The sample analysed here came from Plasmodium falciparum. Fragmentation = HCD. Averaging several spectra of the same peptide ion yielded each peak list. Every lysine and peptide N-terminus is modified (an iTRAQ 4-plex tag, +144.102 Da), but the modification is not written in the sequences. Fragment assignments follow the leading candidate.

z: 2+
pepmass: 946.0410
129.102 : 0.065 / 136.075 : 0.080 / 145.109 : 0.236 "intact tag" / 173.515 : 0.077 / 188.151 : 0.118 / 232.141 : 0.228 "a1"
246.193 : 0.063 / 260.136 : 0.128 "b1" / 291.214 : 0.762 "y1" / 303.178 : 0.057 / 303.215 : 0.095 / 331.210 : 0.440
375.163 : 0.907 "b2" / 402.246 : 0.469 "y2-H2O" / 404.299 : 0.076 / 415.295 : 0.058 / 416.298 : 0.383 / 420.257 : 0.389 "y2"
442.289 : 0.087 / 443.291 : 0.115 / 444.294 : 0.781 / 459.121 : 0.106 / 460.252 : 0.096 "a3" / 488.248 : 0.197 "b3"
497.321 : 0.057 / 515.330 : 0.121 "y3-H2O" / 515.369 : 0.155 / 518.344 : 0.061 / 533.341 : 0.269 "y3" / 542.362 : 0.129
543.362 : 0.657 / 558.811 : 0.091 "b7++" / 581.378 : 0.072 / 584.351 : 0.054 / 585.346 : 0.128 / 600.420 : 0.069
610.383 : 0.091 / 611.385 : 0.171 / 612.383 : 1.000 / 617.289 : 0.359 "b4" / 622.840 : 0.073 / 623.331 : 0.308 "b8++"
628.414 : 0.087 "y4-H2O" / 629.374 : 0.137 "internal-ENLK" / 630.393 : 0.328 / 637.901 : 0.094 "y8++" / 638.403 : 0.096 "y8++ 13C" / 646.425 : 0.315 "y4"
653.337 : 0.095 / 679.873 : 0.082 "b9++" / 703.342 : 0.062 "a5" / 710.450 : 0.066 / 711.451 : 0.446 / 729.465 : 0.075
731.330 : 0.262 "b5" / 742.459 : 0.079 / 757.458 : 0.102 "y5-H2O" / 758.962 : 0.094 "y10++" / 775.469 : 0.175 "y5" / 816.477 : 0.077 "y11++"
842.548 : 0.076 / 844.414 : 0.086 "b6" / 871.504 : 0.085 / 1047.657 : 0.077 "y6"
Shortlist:
* DDIENLKELIEK - confident
PTMs: only the fixed ones
Formula: C75[13C]9H143N18[15N]3O27
Monoisotopic mass: 1890.0675 Da
Matched intensity: 49%
Residues whose order the peaks leave open: none